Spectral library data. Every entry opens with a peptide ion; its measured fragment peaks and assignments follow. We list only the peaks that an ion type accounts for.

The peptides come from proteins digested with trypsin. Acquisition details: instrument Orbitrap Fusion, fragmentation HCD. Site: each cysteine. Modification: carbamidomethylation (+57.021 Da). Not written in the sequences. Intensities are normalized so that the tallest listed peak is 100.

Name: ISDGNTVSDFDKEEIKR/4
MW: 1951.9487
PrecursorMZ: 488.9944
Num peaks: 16
173.128 58 a2
175.119 55 y1
183.113 25 b2-H2O
200.139 58 y3-NH3(2+)
201.123 63 b2
532.789 34 y8(2+)
545.340 16 y4
570.250 14 b6-H2O
590.302 20 y9(2+)
633.818 86 y10(2+)
634.321 100 y10(2+)+i
674.381 31 y5
683.352 17 y11(2+)
683.853 17 y11(2+)+i
802.473 22 y6
917.501 18 y7
Est. probability: 0.99

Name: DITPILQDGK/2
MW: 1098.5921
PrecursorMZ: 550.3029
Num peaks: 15
129.102 61 y1-H2O
130.086 22 y1-NH3
147.113 40 y1
187.107 15 y2-NH3
201.123 100 a2
204.134 19 y2
229.118 34 b2
330.165 11 b3
385.724 24 y7(2+)
436.245 10 y8(2+)
447.219 7 y4
560.303 17 y5
673.387 9 y6
770.439 55 y7
871.484 16 y8
Est. probability: 0.99

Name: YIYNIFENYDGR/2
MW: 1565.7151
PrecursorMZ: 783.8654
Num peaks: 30
136.076 86 immonium Y
158.092 3 y1-NH3
175.119 11 y1
200.139 7 internal-NI-CO
216.097 8 internal-EN-CO
228.134 7 internal-NI
232.140 36 y2
233.165 4 internal-IF-CO
244.093 4 internal-EN
249.159 100 a2
250.118 7 internal-YN-CO
261.159 3 internal-IF
277.119 4 internal-FE
277.154 36 b2
278.113 29 internal-YN
347.166 3 y3
391.197 14 internal-IYN
440.216 5 b3
510.233 5 y4
554.261 9 b4
624.272 15 y5
667.345 4 b5
735.304 3 y6-H2O
753.315 22 y6
900.383 69 y7
1013.466 19 y8
1110.493 5 y9-NH3
1127.509 20 y9
1273.545 4 y10-NH3
1290.572 31 y10
Est. probability: 0.99

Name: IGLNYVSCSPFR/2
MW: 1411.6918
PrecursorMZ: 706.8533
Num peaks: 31
136.075 48 immonium Y
143.117 18 a2
171.112 20 b2
175.118 23 y1
187.107 5 internal-VS
200.138 11 internal-LN-CO
228.133 24 internal-LN
235.143 5 internal-YV-CO
250.118 14 internal-NY-CO
263.138 5 internal-YV
278.113 9 internal-NY
284.196 9 b3
285.155 17 internal-GLN
322.186 5 y2
377.181 6 internal-NYV
381.212 5 b4-NH3
391.198 5 internal-LNY
398.238 8 b4
402.212 8 y3-NH3
419.239 10 y3
448.218 13 internal-GLNY
506.271 11 y4
544.276 5 b5-NH3
561.302 6 b5
666.301 13 y5
753.333 100 y6
852.401 81 y7
1015.463 50 y8
1112.486 5 y9-NH3
1129.505 39 y9
1299.610 16 y11
Est. probability: 0.85
Close rivals: LGLNYVSCSPFR (confidence 0.15)